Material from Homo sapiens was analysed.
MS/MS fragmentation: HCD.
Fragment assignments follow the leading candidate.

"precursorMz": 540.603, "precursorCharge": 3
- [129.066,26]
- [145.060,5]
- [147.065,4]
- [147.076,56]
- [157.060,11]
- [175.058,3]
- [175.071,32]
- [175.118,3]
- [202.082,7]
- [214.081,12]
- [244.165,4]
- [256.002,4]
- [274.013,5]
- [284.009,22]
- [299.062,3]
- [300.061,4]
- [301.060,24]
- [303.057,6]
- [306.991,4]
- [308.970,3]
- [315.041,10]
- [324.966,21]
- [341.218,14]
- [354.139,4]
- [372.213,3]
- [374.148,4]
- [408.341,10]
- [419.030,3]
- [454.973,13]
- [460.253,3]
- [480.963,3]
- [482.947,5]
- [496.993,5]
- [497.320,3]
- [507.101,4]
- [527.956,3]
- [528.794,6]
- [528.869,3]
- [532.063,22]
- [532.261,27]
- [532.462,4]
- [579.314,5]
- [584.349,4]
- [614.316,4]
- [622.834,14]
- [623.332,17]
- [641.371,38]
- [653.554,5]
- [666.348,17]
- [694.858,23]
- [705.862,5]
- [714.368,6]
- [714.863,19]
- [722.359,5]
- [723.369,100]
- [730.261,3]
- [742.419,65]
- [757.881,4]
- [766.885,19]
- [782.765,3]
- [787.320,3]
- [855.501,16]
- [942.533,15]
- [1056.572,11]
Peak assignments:
m/z 244.165: y2 +PK
m/z 341.218: y3 +P
m/z 497.320: y4 +R
m/z 584.349: y5 +S
m/z 641.371: y6 +G
m/z 742.419: y7 +T
m/z 855.501: y8 +L
m/z 942.533: y9 +S
m/z 1056.572: y10 +N
m/z 528.794: y10++
m/z 579.314: y11++ +T
m/z 622.834: y12++ +S
m/z 666.348: y13++ +S
m/z 694.858: y14++ +G
m/z 723.369: y15++ +G
m/z 766.885: y16++ +S
m/z 175.071: b2 +SS
m/z 614.316: y12-NH3++
m/z 714.368: y15-H2O++
m/z 757.881: y16-H2O++
m/z 157.060: b2-H2O
m/z 214.081: b3-H2O
m/z 147.076: a2
m/z 145.060: internal SG
m/z 202.082: internal NS
m/z 623.332: y12++ M+1
Ranked matches:
* SSGGSSTNSLTGSRPPK - confident
PTMs: none
Matched intensity: 62%
Bonds covered: 15 of 16
Protein: Early estrogen-induced gene 1 protein (EEIG1, Q5T9C2)
Position in protein: 181-197
Organism: Homo sapiens
Residues the ladder does not order: P16-K17